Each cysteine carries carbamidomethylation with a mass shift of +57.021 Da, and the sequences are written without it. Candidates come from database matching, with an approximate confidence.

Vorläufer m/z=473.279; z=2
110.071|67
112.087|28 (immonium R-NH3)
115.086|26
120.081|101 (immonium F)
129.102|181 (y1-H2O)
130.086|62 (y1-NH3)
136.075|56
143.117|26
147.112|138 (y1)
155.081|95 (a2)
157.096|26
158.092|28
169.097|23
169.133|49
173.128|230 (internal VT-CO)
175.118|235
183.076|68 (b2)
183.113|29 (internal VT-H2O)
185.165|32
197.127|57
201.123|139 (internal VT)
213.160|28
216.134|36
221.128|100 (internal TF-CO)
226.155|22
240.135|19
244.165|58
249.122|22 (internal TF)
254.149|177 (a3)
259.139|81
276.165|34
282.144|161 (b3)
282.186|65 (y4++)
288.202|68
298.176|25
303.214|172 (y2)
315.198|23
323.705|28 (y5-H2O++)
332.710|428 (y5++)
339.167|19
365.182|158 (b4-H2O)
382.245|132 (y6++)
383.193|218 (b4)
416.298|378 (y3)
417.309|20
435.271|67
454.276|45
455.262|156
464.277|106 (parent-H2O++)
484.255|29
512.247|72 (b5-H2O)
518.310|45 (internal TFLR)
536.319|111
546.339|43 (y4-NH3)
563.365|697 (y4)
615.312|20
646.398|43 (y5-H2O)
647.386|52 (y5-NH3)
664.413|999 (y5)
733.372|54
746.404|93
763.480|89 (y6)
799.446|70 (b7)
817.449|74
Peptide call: [Glu->pyro-Glu]-EAVTFLRK (75%) / something else (25%)

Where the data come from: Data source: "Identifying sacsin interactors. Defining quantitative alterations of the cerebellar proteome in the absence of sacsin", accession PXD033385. Species listed for the study: Homo sapiens and Mus musculus. Proteins were digested with trypsin. Spectra were acquired by HCD fragmentation.